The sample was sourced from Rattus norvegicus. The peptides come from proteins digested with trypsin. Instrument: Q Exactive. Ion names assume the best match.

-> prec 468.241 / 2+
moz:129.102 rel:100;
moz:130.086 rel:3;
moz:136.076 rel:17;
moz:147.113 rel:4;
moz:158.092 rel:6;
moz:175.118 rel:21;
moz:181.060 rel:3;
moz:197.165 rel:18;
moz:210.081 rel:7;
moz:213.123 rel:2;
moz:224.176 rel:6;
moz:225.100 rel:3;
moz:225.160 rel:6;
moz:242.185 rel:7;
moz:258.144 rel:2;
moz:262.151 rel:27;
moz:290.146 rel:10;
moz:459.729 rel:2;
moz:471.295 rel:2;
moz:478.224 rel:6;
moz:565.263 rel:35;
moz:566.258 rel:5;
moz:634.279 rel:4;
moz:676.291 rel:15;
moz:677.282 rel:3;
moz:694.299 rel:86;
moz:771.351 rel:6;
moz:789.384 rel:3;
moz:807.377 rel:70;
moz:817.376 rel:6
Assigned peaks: 158.09 y1-NH3, 175.12 y1, 224.18 b2-H2O, 225.16 b2-NH3, 242.19 b2, 262.15 y2, 459.73 parent-NH3^2, 478.22 y4, 565.26 y5, 676.29 y6-H2O, 677.28 y6-NH3, 694.30 y6, 789.38 y7-H2O, 807.38 y7
Putative peptide: KLESSESR
Certainty: high
Modifications: none
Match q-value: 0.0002
Precursor neutral mass: 934.467 Da
Residues the ladder does not order: S5-E6